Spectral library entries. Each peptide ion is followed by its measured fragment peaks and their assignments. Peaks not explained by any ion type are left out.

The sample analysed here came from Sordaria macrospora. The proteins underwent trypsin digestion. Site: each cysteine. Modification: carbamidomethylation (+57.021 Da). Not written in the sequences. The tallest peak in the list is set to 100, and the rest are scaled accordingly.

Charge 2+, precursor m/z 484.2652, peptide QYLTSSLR
74.0606  4 <T immonium>
84.0446  19 <Q-NH3 immonium>
86.0971  89 <L/I immonium>
101.0711  13 <a1>
136.0758  21 <Y immonium>
158.0927  5 <y1-NH3>
161.0918  2 <internal-TS-CO>
175.1190  21 <y1>
187.1443  19 <internal-LT-CO>
189.0872  2 <internal-TS>
215.1385  11 <internal-LT>
264.1339  27 <a2>
271.1766  4 <y2-NH3>
274.1185  30 <b2-H2O>
275.1024  4 <b2-NH3>
288.2026  4 <y2>
292.1279  8 <b2>
329.6993  2 <y6-H2O^2>
375.2361  12 <y3>
387.2007  8 <b3-H2O>
388.1876  7 <b3-NH3>
405.2113  5 <b3>
462.2665  51 <y4>
475.2587  37 <prec-H2O^2>
489.2333  7 <b4-NH3>
545.3014  5 <y5-H2O>
563.3158  100 <y5>
658.3857  7 <y6-H2O>
676.3989  80 <y6>
839.4593  9 <y7>
Conf.: high

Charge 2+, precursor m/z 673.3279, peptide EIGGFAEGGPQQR
101.0699  6 <Q immonium>
102.0552  4 <a1>
120.0809  26 <F immonium>
175.1188  10 <y1>
201.0859  5 <internal-AE>
215.1385  58 <a2>
219.1130  4 <internal-FA>
225.1230  15 <b2-H2O>
243.1332  8 <b2>
282.1445  14 <b3-H2O>
303.1767  6 <y2>
333.1539  6 <internal-GGFA>
339.1661  29 <b4-H2O>
431.2377  4 <y3>
486.2331  20 <b5-H2O>
528.2874  15 <y4>
557.2708  5 <b6-H2O>
585.3105  20 <y5>
625.3057  6 <y6-NH3>
642.3311  100 <y6>
753.3680  7 <y7-H2O>
771.3746  75 <y7>
842.4117  94 <y8>
989.4745  20 <y9>
1046.4963  16 <y10>
1103.5228  86 <y11>
Conf.: high

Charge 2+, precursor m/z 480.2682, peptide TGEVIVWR
72.0811  13 <V immonium>
74.0604  31 <a1>
84.0448  9 <E-H2O immonium>
86.0966  27 <L/I immonium>
102.0553  21 <E immonium>
141.0657  3 <b2-H2O>
159.0764  66 <b2>
175.1187  24 <y1>
185.1650  5 <internal-VI-CO>
187.0710  15 <internal-GE>
201.1230  8 <internal-EV-CO>
213.1584  6 <internal-VI>
229.1175  10 <internal-EV>
260.1235  6 <a3>
270.1078  8 <b3-H2O>
286.1398  7 <internal-GEV>
288.1184  62 <b3>
344.1706  11 <y2-NH3>
359.1908  6 <a4>
387.1871  11 <b4>
460.2652  56 <y3>
573.3498  100 <y4>
672.4187  67 <y5>
801.4586  21 <y6>
858.4893  21 <y7>
Conf.: high

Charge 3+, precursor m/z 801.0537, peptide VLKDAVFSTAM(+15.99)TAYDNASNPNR
175.1183  6 <y1>
185.1648  8 <a2>
191.0845  3 <internal-AM(+15.99)-CO>
213.1593  4 <b2>
219.0798  4 <internal-AM(+15.99)>
249.0892  5 <internal-M(+15.99)T>
286.1406  4 <internal-DAV>
320.1270  3 <internal-TAM(+15.99)>
369.1884  4 <y3-NH3>
386.2137  28 <y3>
414.2354  6 <internal-KDAV>
456.2816  3 <b4>
500.2554  12 <y4>
527.3185  7 <b5>
587.2892  32 <y5>
626.3854  18 <b6>
658.3262  17 <y6>
755.3469  4 <y7-NH3>
772.3698  28 <y7>
773.4596  7 <b7>
870.3703  3 <y8-NH3>
887.3945  50 <y8>
1033.4352  6 <y9-NH3>
1050.4592  100 <y9>
1121.4963  30 <y10>
1205.5109  6 <y11-NH3>
1222.5409  23 <y11>
1369.5851  3 <y12>
Conf.: high